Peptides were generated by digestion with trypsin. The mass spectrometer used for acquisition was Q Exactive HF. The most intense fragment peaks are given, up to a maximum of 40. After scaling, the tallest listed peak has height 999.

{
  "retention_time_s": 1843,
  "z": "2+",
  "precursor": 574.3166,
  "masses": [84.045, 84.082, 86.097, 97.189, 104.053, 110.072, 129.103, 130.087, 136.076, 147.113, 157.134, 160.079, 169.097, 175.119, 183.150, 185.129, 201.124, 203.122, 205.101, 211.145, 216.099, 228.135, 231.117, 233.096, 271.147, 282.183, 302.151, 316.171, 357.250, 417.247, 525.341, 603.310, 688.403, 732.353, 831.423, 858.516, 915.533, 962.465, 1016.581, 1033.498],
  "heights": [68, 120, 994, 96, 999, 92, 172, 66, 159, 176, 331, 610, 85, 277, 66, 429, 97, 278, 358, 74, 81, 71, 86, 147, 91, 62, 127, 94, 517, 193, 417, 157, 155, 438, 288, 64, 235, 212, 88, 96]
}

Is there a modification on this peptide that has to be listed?
No, there is none to report.

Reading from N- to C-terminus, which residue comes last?
Lysine, written K.

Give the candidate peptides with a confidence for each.
MTGGLYPAPLK
Est. probability: 99%

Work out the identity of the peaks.
147.113 → y1
357.250 → y3
525.341 → y5
688.403 → y6
858.516 → y8
915.533 → y9
1016.581 → y10
233.096 → b2
129.103 → y1-H2O
130.087 → y1-NH3
205.101 → a2
169.097 → int(PA)
183.150 → int(PL-CO)
211.145 → int(PL)
216.099 → int(TGG)
228.135 → int(GGL)
282.183 → int(APL)
84.082 → imm(K-NH3)
86.097 → imm(L/I)
104.053 → imm(M)
136.076 → imm(Y)
Another precursor seems to contribute: LAMVEADLER (2+, m/z 573.80): y1 175.119, b2 185.129, b3 316.171, y3 417.247, y5 603.310, y6 732.353, y7 831.423, y8 962.465, y9 1033.498